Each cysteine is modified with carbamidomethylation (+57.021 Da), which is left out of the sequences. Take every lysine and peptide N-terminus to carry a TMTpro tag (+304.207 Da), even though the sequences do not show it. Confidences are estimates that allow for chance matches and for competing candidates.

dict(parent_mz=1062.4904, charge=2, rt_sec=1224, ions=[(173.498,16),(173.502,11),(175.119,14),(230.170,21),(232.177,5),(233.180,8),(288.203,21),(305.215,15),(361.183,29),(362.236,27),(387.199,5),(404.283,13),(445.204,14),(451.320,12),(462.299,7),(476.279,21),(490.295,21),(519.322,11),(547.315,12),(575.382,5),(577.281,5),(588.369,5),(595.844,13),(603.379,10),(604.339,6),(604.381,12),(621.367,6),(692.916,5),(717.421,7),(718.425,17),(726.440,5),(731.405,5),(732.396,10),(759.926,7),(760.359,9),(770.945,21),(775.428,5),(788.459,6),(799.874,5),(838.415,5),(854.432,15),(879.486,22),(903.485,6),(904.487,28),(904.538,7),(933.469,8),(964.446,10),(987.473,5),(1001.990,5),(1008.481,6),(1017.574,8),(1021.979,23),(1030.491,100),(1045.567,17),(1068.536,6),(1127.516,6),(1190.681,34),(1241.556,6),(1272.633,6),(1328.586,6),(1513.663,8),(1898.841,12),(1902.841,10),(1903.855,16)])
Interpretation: GNAGQSNYGFANSTM(+15.99)ER
ID confidence: 90%
Other contenders: none close
Modifications: oxidation on M15
Elemental formula: C81[13C]7H135N25[15N]2O32S
Calculated monoisotopic mass: 2122.9663 Da
Share of listed intensity explained: 33%
Cleavages seen: 7 of 16
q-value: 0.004
Neutral mass: 2122.966 Da
Stretches of unproven order: S6-N7, Y8-E16
Peak assignments: [(175.119, "y1+"), (305.215, "intact tag"), (362.236, "b1+"), (387.199, "y3-CH4SO+"), (476.279, "b2+"), (519.322, "a3+"), (547.315, "b3+"), (604.339, "b4+"), (732.396, "b5+"), (760.359, "y7-CH4SO+"), (933.469, "b7+"), (964.446, "y9-CH4SO+"), (1030.491, "p-CH4SO++"), (1127.516, "y10-CH4SO+"), (1241.556, "y11-CH4SO+"), (1328.586, "y12-CH4SO+"), (1513.663, "y14-CH4SO+")]

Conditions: Taxon: Rattus norvegicus. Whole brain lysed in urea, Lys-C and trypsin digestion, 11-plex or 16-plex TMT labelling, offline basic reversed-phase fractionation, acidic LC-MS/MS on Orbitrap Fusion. The sample: material: whole brain. Digestion protease: trypsin. Fragmentation was carried out by HCD, with Orbitrap Fusion as the instrument.